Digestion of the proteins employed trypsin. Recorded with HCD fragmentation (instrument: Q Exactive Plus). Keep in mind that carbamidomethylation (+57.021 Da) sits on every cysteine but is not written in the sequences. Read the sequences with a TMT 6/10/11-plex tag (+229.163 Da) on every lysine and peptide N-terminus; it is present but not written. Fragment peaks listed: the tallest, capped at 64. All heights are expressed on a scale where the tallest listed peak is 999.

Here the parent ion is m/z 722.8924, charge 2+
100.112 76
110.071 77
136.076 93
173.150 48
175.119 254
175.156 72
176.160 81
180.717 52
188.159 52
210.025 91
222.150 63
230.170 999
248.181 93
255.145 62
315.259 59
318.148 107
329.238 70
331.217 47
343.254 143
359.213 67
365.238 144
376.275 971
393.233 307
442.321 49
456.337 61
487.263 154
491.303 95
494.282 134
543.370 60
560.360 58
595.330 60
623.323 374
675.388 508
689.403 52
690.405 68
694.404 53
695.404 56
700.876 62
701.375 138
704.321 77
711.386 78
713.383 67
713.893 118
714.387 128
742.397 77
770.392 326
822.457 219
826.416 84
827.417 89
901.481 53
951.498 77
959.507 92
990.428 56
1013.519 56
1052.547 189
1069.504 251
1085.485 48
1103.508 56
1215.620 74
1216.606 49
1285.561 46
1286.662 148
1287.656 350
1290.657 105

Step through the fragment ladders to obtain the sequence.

The precursor has m/z 722.8924 and charge 2+, which gives a neutral mass of 1443.770 Da.

y ladder, starting at 19.018 for water plus a proton, read from the C-terminus:
y1 376.275: +357.257 = K(+229.16)
y2 491.303: +115.028 = D
y4 675.388: +184.085 = a gap, perhaps P + S
y5 822.457: +147.069 = F
y6 951.498: +129.041 = E
y7 1052.547: +101.049 = T
How far from the last y ion to MH+? 392.23 = Y with the terminal +229.16

b series, read from the N-terminus, starting from a proton (1.007):
b1 393.233: +392.226 = Y with the terminal +229.16
b2 494.282: +101.049 = T
b3 623.323: +129.041 = E
b4 770.392: +147.069 = F
b? 1069.504: +299.112 = a stretch that the mass alone does not identify
Final b -> MH+ less water: 357.26 = K(+229.16)

That gives YTEF[184.085 Da]DK; these steps do not settle the rest.

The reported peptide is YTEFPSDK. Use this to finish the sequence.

Gap 184.085 -> PS (184.085)
Peptide mass: 1443.765 Da (calculated).

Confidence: 99%
Explained peaks: 136.08 immonium Y, 230.17 intact tag, 365.24 a1+, 376.28 y1+, 393.23 b1+, 491.30 y2+, 494.28 b2+, 595.33 a3+, 623.32 b3+, 675.39 y4+, 742.40 a4+, 770.39 b4+, 822.46 y5+, 951.50 y6+, 1052.55 y7+, 1069.50 b7+